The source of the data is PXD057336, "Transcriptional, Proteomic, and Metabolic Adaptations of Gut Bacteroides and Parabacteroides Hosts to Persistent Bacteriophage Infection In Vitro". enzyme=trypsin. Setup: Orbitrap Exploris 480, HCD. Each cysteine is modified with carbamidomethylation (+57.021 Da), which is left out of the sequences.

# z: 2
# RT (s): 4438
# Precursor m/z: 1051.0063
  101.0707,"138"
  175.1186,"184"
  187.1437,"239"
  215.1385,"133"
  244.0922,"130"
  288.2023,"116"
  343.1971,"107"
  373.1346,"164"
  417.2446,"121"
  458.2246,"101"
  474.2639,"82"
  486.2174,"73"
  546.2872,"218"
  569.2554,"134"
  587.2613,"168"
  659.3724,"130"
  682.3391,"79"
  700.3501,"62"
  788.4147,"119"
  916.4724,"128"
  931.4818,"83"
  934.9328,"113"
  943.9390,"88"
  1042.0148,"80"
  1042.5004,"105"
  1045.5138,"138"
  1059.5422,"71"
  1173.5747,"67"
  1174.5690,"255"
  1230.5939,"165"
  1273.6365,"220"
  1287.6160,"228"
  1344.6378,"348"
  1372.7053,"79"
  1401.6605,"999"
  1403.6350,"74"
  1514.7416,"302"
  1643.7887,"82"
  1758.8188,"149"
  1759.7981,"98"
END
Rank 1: TIQDELGGGGQEQEIEELR
How sure: confident
Theoretical neutral mass: 2099.9971 Da
Mass error: +0.4 ppm
Matched peaks:
101.0707 immonium Q
175.1186 y1
187.1437 a2
215.1385 b2
244.0922 int(QD)
288.2023 y2
343.1971 b3
373.1346 int(QDE)
417.2446 y3
458.2246 b4
486.2174 int(IQDE)
546.2872 y4
569.2554 b5-18
587.2613 b5
659.3724 y5
682.3391 b6-18
700.3501 b6
788.4147 y6
916.4724 y7
934.9328 y17-18^2+
943.9390 y17^2+
1042.5004 parent-17^2+
1045.5138 y8
1173.5747 y9
1230.5939 y10
1287.6160 y11
1344.6378 y12
1401.6605 y13
1514.7416 y14
1643.7887 y15
1758.8188 y16
Likely also present: YYGGCEVVDQSEQIAIDR/2 at m/z 1051.48, with y4 474.2639, y8 931.4818, y9 1059.5422, y10 1174.5690, y11 1273.6365, y12 1372.7053